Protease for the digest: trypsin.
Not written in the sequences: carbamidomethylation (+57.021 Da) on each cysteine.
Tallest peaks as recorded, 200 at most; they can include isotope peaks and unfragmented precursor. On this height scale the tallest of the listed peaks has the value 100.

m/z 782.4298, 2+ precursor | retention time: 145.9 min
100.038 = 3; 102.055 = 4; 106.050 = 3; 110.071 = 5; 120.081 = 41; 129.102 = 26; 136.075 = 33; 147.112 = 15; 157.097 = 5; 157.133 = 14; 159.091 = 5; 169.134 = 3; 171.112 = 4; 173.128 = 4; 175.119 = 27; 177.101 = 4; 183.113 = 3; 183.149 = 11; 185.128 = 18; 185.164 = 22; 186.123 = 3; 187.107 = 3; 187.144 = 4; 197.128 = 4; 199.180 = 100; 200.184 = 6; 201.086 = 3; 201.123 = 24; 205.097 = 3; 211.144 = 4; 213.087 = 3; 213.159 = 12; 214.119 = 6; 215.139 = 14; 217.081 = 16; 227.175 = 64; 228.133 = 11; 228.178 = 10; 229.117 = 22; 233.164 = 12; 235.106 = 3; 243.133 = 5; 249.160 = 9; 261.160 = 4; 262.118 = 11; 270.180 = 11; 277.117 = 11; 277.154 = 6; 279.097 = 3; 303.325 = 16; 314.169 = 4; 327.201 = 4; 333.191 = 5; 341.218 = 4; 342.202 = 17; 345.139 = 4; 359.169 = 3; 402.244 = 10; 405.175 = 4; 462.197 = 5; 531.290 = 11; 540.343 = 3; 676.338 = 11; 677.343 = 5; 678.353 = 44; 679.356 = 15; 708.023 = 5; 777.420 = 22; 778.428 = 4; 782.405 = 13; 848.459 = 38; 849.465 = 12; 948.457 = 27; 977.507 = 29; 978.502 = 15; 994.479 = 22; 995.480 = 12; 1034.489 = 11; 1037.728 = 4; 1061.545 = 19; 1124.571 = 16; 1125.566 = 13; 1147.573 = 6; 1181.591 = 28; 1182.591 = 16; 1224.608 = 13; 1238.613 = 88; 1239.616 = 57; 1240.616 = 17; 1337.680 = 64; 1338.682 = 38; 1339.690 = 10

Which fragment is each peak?
175.119 y1 +R
402.244 y3 +IN
531.290 y4 +E
678.353 y5 +F
777.420 y6 +V
848.459 y7 +A
977.507 y8 +E
1124.571 y9 +F
1181.591 y10 +G
1238.613 y11 +G
1337.680 y12 +V
227.175 b2 +LI
199.180 a2
129.102 int VG-CO
157.097 int VG
171.112 int AV
177.101 int GF-CO
185.164 int IV-CO
201.086 int EA
205.097 int GF
213.159 int IV
214.119 int VGG
215.139 int EI-CO
228.133 int IN
243.133 int EI
262.118 int GGF
270.180 int IVG
277.117 int FE
327.201 int IVGG
405.175 int GFEA
102.055 E immonium
120.081 F immonium
200.184 a2 M+1
228.178 b2 M+1
679.356 y5 M+1
778.428 y6 M+1
849.465 y7 M+1
978.502 y8 M+1
1125.566 y9 M+1
1182.591 y10 M+1
1239.616 y11 M+1
1240.616 y11 M+2
1338.682 y12 M+1
1339.690 y12 M+2

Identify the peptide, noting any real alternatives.
LIVGGFEAVFEINR, near certain, 99%